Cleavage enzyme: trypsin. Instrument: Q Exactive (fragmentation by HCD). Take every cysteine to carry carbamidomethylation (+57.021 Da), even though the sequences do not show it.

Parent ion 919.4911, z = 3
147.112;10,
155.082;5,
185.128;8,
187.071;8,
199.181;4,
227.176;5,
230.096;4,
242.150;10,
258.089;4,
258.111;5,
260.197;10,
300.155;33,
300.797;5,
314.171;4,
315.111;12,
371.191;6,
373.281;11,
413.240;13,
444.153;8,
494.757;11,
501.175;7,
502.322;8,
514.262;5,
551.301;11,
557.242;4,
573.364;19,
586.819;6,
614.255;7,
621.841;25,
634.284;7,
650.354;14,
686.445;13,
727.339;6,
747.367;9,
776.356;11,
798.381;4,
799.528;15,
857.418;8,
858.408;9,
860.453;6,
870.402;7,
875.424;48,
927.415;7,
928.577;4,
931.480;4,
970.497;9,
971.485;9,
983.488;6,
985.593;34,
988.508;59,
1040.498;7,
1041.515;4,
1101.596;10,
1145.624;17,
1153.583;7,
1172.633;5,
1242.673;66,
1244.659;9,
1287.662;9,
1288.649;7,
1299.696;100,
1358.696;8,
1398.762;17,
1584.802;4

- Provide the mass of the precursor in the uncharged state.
  2755.451 Da. Working: subtract the proton mass 1.00728 from the m/z, then multiply by 3.

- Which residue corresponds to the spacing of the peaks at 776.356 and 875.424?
  Observed difference: 99.068. Matching residue: valine (V). Residue mass: 99.068.

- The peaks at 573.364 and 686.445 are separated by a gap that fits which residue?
  Observed difference: 113.081. Matching residue: leucine or isoleucine (L/I). Residue mass: 113.084.

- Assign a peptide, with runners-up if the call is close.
  LQGSQFDVILADAVGPCGELLAELLK, very strong, 99%

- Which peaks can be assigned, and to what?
  y1: 147.112
internal GP: 155.082
internal LA: 185.128
internal AD: 187.071
internal IL-CO: 199.181
internal IL: 227.176
internal PC-CO: 230.096
b2: 242.150
internal PC: 258.089
internal ADA: 258.111
y2: 260.197
internal LAD: 300.155
internal LAE: 314.171
internal GPC: 315.111
internal LADA: 371.191
y3: 373.281
internal ILAD: 413.240
internal PCGE: 444.153
y4: 502.322
b5: 514.262
internal PCGEL: 557.242
y5: 573.364
y11(2+): 621.841
y12(2+): 650.354
y6: 686.445
b7: 776.356
y7: 799.528
b8-H2O: 857.418
b8-NH3: 858.408
b8: 875.424
y8: 928.577
b9-H2O: 970.497
b9-NH3: 971.485
y9: 985.593
b9: 988.508
b10: 1101.596
y10: 1145.624
b11: 1172.633
y11: 1242.673
b12: 1287.662
y12: 1299.696
b13: 1358.696
y13: 1398.762

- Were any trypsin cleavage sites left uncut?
  Zero missed sites.